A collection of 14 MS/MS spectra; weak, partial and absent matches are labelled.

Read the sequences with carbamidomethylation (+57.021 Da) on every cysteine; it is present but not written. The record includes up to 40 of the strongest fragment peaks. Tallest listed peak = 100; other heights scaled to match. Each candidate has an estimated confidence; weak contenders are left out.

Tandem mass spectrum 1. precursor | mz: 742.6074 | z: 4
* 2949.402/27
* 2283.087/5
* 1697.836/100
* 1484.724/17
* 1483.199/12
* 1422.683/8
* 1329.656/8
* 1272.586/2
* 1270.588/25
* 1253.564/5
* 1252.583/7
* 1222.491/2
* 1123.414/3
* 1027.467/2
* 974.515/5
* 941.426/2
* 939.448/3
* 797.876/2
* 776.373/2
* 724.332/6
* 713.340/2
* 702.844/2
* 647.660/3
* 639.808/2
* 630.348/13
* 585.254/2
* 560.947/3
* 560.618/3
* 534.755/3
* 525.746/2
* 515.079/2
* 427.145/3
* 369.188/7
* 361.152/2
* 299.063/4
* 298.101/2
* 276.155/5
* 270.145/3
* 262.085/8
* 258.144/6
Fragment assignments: -
Interpretation: no reliable match

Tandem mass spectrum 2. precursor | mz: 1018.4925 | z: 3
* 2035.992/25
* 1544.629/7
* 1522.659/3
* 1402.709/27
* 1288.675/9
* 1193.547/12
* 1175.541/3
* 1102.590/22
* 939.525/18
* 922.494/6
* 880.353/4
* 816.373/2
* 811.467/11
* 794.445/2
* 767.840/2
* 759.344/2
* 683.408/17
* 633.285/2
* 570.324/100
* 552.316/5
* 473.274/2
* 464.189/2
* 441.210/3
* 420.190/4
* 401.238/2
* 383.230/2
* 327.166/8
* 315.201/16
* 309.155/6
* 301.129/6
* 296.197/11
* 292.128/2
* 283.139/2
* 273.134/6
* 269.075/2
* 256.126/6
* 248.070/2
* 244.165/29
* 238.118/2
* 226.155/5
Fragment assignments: 244.165 y2 +PK | 315.201 y3 +A | 473.274 y5 +GT | 570.324 y6 +P | 683.408 y7 +L | 811.467 y8 +Q | 939.525 y9 +Q | 1102.590 y10 +Y | 1288.675 y11 +W | 1402.709 y12 +N | 401.238 b4 | 1193.547 b12 | 226.155 y2-H2O | 552.316 y6-H2O | 794.445 y8-NH3 | 922.494 y9-NH3 | 296.197 b3-H2O | 383.230 b4-H2O | 1175.541 b12-H2O | 248.070 int SC | 273.134 int NW-CO | 292.128 int YQ | 301.129 int NW | 327.166 int PGTA | 420.190 int YQQ | 464.189 int NWY
Interpretation: VTISCSGSSSNIGSNTVNWYQQLPGTAPK, 0.90

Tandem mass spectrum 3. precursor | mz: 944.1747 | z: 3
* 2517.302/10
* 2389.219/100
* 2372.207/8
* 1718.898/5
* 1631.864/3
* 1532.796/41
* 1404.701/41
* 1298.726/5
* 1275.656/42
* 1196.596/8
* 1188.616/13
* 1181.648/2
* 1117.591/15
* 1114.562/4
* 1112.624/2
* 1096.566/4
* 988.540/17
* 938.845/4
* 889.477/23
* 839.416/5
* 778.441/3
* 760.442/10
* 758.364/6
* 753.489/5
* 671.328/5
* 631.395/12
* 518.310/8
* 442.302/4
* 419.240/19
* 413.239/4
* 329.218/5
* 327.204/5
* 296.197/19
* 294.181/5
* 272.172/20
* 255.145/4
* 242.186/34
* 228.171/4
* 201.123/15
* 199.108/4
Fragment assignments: 272.172 y2 +PR | 419.240 y3 +F | 518.310 y4 +V | 631.395 y5 +I | 760.442 y6 +E | 889.477 y7 +E | 988.540 y8 +V | 1117.591 y9 +E | 1188.616 y10 +A | 1275.656 y11 +S | 1404.701 y12 +E | 1532.796 y13 +K | 1631.864 y14 +V | 1718.898 y15 +S | 2389.219 y21 | 2517.302 y22 +K | 201.123 b2 +LS | 442.302 b4 +LK | 753.489 b7 +PTL | 1112.624 b10 +TEE | 1298.726 b12 +SV | 778.441 b14++ +KE | 255.145 y2-NH3 | 2372.207 y21-NH3 | 296.197 b3-H2O | 1181.648 b11-H2O | 199.108 int PT | 228.171 int VK | 242.186 int LK | 327.204 int KPT | 329.218 int SLK | 413.239 int PTLT | 671.328 int PTLTEE
Interpretation: LSLKPTLTEESVKESAEVEEIVFPR, 0.99

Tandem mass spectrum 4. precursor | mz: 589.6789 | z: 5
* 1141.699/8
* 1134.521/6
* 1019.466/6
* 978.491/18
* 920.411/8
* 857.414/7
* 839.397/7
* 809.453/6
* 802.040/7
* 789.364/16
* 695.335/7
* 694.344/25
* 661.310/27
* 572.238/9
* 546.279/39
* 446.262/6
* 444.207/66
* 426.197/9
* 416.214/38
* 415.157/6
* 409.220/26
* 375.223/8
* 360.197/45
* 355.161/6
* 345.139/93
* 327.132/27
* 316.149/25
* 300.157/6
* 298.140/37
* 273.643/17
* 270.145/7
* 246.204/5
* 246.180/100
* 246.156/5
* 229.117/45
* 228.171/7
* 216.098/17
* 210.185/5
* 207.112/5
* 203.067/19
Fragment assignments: 409.220 y3 +FSR | 546.279 y4 +H | 273.643 y4++ | 661.310 y5 +D | 789.364 y6 +Q | 920.411 y7 +M | 1019.466 y8 +V | 1134.521 y9 +D | 839.397 y20+++ | 229.117 b2 +ID | 316.149 b3 +S | 298.140 b3-H2O
Interpretation: IDSLLENDRQQTHM(ox)LDVMQDHFSR, 0.90

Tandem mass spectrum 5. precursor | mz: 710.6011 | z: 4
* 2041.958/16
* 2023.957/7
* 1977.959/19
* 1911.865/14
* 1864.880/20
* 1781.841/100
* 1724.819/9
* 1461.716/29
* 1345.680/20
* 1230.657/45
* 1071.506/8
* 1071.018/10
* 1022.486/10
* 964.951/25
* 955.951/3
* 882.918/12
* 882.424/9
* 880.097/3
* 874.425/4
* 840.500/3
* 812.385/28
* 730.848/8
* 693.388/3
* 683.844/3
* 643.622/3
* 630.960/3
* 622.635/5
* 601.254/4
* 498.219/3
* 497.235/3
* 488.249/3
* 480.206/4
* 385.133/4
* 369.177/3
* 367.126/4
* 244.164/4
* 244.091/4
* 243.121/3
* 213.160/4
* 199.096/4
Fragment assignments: 1230.657 y11 | 1345.680 y12 +D | 730.848 y13++ +D | 812.385 y14++ +Y | 1724.819 y15 +T | 1781.841 y16 +G | 964.951 y17++ +M(ox) | 643.622 y17+++ | 2041.958 y18 +L | 1071.018 y19++ +V | 882.424 y16-H2O++ | 882.918 y16-NH3++ | 1864.880 y17-CH4SO | 1911.865 y17-NH3 | 1977.959 y18-CH4SO | 2023.957 y18-H2O | 213.160 int IV | 244.091 int QD
Interpretation: AIQDGTIVLM(ox)GTYDDGATKLNDEARR, 0.90

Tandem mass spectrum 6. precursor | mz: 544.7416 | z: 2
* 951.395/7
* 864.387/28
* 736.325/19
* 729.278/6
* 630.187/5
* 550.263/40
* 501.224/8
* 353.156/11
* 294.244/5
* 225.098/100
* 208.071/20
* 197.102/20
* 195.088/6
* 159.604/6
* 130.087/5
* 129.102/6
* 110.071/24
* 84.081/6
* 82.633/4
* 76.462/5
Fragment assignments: -
Interpretation: no reliable match

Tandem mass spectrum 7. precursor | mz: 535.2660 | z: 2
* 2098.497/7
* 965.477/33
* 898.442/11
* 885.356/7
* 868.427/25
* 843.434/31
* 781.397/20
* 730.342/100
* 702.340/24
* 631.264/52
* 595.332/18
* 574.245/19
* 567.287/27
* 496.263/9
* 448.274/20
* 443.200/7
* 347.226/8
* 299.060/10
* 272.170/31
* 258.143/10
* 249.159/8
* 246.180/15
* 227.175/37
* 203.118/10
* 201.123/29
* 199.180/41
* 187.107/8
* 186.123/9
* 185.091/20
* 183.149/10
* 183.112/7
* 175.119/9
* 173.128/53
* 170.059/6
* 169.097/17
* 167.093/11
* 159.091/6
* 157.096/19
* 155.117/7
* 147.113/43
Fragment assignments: -
Interpretation: no confident match

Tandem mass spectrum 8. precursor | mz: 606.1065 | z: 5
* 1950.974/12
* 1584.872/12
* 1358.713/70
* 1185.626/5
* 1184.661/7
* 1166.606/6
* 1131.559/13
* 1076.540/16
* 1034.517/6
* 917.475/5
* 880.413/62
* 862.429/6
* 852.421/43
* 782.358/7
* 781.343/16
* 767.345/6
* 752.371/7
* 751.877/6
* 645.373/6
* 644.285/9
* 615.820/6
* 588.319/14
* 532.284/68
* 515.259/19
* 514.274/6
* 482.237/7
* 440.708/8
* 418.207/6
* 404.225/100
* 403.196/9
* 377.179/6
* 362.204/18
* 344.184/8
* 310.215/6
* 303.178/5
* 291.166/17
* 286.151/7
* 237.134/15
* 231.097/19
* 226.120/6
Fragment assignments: 303.178 y2 +QR | 404.225 y3 +T | 532.284 y4 +Q | 645.373 y5 +L | 917.475 y8 +TGN | 1184.661 y11 +PAV | 1950.974 y17 | 237.134 b2 +VH | 781.343 b7 | 880.413 b8 +V | 440.708 b8++ | 1076.540 b10 +PV | 286.151 y2-NH3 | 514.274 y4-H2O | 515.259 y4-NH3 | 1166.606 y11-H2O | 852.421 a8 | 310.215 int PVI
Interpretation: VHKEDDGVPVICQVEHPAVTGNLQTQR, 0.90

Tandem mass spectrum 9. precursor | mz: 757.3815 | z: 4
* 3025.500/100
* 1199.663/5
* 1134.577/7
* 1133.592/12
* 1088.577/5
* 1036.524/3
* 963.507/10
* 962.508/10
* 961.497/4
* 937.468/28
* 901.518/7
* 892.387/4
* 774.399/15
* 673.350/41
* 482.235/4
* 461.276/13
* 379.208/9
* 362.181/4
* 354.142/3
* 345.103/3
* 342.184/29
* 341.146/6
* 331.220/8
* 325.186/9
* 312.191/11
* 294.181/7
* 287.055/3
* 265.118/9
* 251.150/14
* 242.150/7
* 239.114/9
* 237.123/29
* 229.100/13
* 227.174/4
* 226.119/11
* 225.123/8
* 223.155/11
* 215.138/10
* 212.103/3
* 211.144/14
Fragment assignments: 461.276 y4 | 673.350 y6 +PD | 774.399 y7 +T | 937.468 y8 +Y | 1036.524 y9 +V | 1133.592 y10 +P | 229.100 b2 +MP | 342.184 b3 +I | 892.387 b8 | 294.181 int PIT-H2O | 312.191 int PIT | 341.146 int PDQ | 354.142 int HTD | 482.235 int HTDK
Interpretation: MPITYDNGFLFIHTDKPVYTPDQSVK, 0.90

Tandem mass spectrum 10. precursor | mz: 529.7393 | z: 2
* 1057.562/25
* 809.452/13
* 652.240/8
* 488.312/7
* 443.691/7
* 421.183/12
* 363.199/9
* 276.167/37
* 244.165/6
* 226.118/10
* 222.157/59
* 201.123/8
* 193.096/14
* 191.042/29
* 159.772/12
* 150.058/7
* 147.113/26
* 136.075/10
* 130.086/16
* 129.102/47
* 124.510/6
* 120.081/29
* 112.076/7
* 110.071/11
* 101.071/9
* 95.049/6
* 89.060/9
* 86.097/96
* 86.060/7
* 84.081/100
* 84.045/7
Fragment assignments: -
Interpretation: no reliable match

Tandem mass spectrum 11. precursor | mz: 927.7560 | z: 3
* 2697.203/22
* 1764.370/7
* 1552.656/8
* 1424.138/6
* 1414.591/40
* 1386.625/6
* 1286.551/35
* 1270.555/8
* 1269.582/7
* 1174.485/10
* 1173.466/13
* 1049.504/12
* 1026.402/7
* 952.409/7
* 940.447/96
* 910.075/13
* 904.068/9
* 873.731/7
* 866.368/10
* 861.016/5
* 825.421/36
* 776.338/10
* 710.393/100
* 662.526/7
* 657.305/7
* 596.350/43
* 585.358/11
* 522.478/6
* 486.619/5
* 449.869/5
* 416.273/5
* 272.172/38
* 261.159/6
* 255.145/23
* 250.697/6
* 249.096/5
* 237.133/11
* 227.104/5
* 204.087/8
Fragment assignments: -
Interpretation: none found

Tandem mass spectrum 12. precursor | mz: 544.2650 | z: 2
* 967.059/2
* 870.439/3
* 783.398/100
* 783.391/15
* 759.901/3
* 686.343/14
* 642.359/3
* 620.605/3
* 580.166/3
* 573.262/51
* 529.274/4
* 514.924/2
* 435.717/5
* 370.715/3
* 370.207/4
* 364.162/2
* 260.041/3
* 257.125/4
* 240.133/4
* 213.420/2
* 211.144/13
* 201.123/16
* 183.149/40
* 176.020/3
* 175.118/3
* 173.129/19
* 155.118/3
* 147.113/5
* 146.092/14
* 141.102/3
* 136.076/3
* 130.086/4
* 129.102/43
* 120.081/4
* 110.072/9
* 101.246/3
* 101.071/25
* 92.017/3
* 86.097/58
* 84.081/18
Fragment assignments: -
Interpretation: no reliable match

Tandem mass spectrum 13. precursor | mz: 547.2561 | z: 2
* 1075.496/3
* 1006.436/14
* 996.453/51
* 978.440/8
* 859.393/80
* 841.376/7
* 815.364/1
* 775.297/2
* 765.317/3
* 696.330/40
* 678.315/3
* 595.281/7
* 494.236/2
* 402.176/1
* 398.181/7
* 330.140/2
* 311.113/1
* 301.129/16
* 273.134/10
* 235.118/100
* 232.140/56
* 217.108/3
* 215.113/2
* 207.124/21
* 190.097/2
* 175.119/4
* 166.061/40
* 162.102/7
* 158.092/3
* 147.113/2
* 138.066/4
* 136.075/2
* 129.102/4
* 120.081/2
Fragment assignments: 175.119 y1 +R | 232.140 y2 +G | 859.393 y9 | 235.118 b2 +HP | 158.092 y1-NH3 | 215.113 y2-NH3 | 841.376 y9-H2O | 217.108 b2-H2O | 207.124 a2
Interpretation: HPGPEEAGSGR, 0.30 or PHGCPLCPR, 0.15
More than one peptide fits the precursor and some of the fragments.

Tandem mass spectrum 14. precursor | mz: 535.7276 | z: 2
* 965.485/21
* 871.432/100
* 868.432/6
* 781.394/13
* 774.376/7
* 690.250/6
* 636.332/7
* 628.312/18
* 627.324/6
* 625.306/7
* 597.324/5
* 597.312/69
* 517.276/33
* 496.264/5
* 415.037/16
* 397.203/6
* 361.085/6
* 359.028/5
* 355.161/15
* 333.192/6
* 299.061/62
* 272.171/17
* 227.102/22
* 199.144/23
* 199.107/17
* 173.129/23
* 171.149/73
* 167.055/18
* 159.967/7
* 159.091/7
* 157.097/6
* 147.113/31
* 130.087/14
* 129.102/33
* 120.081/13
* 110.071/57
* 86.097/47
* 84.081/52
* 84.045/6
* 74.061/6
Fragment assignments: -
Interpretation: no confident match

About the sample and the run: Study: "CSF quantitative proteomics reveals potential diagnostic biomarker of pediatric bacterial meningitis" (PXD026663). Species of origin: Homo sapiens. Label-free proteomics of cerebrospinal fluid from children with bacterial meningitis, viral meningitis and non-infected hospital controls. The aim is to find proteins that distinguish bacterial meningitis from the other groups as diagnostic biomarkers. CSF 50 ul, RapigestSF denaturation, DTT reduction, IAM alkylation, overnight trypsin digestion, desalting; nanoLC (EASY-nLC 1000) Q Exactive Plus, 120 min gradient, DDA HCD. Protease for the digest: trypsin. Charge deconvolution was applied to those fragments whose charge was readable.